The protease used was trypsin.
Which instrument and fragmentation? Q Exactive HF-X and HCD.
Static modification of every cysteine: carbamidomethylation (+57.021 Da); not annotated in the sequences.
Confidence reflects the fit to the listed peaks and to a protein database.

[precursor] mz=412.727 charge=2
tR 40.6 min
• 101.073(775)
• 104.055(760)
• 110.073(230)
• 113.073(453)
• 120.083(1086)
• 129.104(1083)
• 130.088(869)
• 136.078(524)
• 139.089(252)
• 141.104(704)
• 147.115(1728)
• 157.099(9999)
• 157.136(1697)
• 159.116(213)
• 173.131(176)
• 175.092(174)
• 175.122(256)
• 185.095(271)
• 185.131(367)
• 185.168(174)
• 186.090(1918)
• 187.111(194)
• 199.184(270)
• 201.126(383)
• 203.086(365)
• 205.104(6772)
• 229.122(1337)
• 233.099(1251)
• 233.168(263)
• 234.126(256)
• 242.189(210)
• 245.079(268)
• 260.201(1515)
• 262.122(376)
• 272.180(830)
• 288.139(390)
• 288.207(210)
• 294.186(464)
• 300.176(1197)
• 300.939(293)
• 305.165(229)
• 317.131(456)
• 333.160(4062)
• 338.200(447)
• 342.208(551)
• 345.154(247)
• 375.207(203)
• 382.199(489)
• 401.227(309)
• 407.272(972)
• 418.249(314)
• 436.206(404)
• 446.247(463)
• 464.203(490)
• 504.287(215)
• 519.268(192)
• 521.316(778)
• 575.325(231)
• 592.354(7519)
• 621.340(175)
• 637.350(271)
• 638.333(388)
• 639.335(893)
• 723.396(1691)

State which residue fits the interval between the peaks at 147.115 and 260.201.
Delta = 113.086; match: leucine or isoleucine (L/I) (residue mass 113.084).

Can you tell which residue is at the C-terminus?
Lysine, written K.

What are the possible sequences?
1) TMANFIK	0.99

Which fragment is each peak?
y1 +K (147.115), y2 +I (260.201), y3 +F (407.272), y4 +N (521.316), y5 +A (592.354), y6 +M (723.396), b2 +TM (233.099), y1-H2O (129.104), y1-NH3 (130.088), y2-H2O (242.189), y4-NH3 (504.287), y5-NH3 (575.325), a2 (205.104), int(AN) (186.090), int(NF-CO) (234.126), int(NF) (262.122), int(MAN) (317.131), int(ANF) (333.160), int(NFI) (375.207), int(ANFI) (446.247), int(MANF) (464.203), M immonium (104.055), F immonium (120.083)

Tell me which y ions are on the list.
y1, y2, y3, y4, y5 and y6.

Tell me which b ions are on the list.
b2.

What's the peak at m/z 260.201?
Identity of m/z 260.201: y2 - the last 2 residues (IK), charge 1+.